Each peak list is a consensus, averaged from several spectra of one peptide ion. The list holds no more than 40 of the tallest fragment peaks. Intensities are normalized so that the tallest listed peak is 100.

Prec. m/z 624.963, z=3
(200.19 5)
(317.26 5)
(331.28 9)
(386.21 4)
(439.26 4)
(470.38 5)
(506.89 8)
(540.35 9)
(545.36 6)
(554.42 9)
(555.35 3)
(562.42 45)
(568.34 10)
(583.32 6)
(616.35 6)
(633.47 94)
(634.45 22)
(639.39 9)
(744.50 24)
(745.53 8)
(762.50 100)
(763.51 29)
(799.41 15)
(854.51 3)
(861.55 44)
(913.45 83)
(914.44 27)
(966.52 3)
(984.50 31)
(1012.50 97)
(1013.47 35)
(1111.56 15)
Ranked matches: {"SDEIHGC(cam)GGVVEASSGLAK": "90%"}
PTMs: carbamidomethylation on C7
Calculated monoisotopic mass: 1871.8683 Da
Explained intensity: 89%
Peaks accounted for:
200.19 y2-H2O
317.26 y7 2+
331.28 y3
506.89 b10 2+
545.36 y6-NH3
554.42 a5
562.42 y6
616.35 y7-NH3
633.47 y7
634.45 y7 isotope
639.39 b6
744.50 y8-H2O
762.50 y8
763.51 y8 isotope
799.41 b7
861.55 y9
913.45 b9
914.44 b9 isotope
1012.50 b10
1013.47 b10 isotope
1111.56 b11

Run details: Sample source (organism): Zea mays. Frag. method: HCD. Fragments were measured at unit resolution, so match them within 0.5 m/z.